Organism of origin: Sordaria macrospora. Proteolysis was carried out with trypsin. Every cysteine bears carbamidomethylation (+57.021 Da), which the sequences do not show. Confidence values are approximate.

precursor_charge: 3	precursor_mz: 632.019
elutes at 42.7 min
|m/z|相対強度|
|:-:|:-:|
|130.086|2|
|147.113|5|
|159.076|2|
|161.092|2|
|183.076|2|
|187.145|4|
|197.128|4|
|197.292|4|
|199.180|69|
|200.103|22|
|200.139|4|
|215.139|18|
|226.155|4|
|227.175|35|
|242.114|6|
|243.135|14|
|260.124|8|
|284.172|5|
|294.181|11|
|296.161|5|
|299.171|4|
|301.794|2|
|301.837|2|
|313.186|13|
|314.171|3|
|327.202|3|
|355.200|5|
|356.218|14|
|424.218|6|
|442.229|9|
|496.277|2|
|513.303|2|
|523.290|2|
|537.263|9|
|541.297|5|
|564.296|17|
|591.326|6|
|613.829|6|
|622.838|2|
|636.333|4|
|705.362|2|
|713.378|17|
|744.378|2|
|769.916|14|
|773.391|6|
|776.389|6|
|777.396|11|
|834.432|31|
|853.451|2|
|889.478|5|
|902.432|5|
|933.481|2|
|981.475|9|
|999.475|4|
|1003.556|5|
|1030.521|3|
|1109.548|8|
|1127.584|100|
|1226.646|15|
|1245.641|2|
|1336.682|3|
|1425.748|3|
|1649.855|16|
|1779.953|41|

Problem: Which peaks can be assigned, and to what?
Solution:
y1: 147.11
y2: 294.18
y4: 537.26
y5: 636.33
y6: 773.39
y7: 902.43
y8: 1030.52
y9: 1127.58
y9^2+: 564.30
y10: 1226.65
y10^2+: 613.83
y12: 1425.75
y12^2+: 713.38
y13^2+: 769.92
y14^2+: 834.43
b2: 227.18
b3: 356.22
y1-NH3: 130.09
y11-H2O: 1336.68
y14-H2O: 1649.86
a2: 199.18
internal VP: 197.13
internal AQ: 200.10
internal LE-CO: 215.14
internal PK: 226.16
internal LE: 243.14
internal EIA-H2O: 296.16
internal AQV: 299.17
internal IAQ: 313.19
internal EIA: 314.17
internal EIAQ: 442.23
internal PKEHV: 591.33
internal PKEHVN: 705.36

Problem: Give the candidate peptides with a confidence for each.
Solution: LLEIAQVPKEHVNEFK (firm, 99%)

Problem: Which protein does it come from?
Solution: UTP--glucose-1-phosphate uridylyltransferase (SMACR_04810, A0A8S8ZWD4), residues 313 to 328.

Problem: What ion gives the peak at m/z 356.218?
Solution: Peak m/z 356.218 -> b3: the first 3 residues (LLE), charge 1+.